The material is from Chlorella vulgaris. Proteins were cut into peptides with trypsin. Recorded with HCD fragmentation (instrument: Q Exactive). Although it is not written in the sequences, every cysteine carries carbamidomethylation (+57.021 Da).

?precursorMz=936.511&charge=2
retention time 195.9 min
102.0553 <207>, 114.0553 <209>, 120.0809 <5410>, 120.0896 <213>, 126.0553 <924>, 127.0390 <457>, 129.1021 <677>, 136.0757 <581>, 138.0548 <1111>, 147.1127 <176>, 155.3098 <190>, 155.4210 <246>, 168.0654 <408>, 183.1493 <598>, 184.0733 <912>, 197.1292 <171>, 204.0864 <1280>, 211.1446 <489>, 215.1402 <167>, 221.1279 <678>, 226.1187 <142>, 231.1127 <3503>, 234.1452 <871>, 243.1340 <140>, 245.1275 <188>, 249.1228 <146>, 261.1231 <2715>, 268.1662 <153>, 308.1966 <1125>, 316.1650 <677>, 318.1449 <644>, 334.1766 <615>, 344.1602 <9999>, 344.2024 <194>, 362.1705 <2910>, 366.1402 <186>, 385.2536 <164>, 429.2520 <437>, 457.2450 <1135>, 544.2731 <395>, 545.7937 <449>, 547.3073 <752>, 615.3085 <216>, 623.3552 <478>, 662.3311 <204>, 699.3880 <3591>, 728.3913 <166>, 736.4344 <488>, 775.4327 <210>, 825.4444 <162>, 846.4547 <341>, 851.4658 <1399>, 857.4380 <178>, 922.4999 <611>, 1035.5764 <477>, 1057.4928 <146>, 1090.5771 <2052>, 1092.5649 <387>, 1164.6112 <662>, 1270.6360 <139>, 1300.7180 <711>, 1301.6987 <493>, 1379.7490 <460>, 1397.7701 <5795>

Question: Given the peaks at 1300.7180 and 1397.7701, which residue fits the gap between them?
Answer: The gap is 97.0521, which matches proline (P), residue mass 97.0528.

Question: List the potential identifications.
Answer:
1. (ac)-AFTLPPLPFALDALESK | 99%

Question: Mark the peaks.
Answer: 147.1127: y_1 | 234.1452: y_2 | 547.3073: y_5 | 662.3311: y_6 | 846.4547: y_8 | 1090.5771: y_10 | 545.7937: y_10^2 | 1300.7180: y_12 | 1397.7701: y_13 | 699.3880: y_13^2 | 114.0553: b_1 | 261.1231: b_2 | 362.1705: b_3 | 129.1021: y_1-18 | 1379.7490: y_13-18 | 344.1602: b_3-18 | 457.2450: b_4-18 | 334.1766: a_3 | 183.1493: internal LP-28 | 197.1292: internal TL-18 | 211.1446: internal LP | 215.1402: internal TL | 221.1279: internal FT-28 | 231.1127: internal FT-18 | 243.1340: internal LE | 245.1275: internal PF | 249.1228: internal FT | 308.1966: internal LPP | 316.1650: internal PFA | 429.2520: internal LPFA | 544.2731: internal PFALD | 623.3552: internal PPLPFA | 102.0553: imm E | 120.0809: imm F

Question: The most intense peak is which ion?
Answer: mz=344.1602; ion=b_3-18; description=the first 3 residues (AFT), charge 1+ after loss of water

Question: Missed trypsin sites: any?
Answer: No missed cleavages.